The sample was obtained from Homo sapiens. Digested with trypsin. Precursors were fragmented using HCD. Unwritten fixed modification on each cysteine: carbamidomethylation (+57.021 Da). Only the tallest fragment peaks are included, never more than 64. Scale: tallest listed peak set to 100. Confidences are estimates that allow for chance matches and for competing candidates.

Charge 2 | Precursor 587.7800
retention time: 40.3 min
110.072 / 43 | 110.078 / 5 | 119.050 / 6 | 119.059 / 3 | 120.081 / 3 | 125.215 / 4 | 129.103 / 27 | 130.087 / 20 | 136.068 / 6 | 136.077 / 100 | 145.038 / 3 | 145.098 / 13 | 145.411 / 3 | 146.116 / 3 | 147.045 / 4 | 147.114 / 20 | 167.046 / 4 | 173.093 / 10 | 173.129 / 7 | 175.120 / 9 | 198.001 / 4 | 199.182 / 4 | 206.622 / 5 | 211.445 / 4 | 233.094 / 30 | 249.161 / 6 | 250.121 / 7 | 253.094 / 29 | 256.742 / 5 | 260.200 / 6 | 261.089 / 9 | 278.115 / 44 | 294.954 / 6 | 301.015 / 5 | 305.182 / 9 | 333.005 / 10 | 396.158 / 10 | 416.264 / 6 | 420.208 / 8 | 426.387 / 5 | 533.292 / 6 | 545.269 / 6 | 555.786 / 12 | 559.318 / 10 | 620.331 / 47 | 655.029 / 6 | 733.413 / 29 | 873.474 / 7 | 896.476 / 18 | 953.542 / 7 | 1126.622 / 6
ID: YNYLSLDSAK via the M+1 peak
Probability: 90%
Alternatives: none found
Molecular formula: C53H80N12O18 | Intensity explained: 52% | Cleavages seen: 7 of 9 | Observed mass: 1173.545 Da (M+1 peak) | Order not shown by the fragments: Y1-N2, S8-A9
Assigned peaks:
129.103: y1-H2O
130.087: y1-NH3
136.077: immonium Y
147.114: y1
250.121: a2
261.089: b2-NH3
278.115: b2
305.182: y3
420.208: y4
533.292: y5
620.331: y6
733.413: y7
896.476: y8